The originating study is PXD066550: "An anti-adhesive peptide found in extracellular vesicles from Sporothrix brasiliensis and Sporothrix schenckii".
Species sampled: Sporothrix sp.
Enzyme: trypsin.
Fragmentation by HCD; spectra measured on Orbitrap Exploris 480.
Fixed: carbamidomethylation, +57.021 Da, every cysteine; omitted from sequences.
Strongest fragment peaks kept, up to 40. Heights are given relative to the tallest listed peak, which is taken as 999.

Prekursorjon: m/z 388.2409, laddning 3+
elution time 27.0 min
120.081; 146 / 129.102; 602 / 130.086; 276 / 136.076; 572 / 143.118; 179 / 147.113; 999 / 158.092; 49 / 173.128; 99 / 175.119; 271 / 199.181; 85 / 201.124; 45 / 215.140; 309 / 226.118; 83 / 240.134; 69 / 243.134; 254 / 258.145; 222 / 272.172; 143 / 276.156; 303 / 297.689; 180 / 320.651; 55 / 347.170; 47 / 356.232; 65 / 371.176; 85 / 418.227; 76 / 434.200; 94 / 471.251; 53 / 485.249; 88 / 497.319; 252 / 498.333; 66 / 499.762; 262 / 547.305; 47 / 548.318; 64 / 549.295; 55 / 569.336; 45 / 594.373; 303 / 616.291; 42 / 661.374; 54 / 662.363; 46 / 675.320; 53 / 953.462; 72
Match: [Carbamyl]-GINKIPPKPR (prob. 35%) or something else (prob. 65%)
Identified fragments:
y5 594.373
y1 175.119
y4 497.319
y5++ 297.689
y2 272.172
y1-NH3 158.092
b5 569.336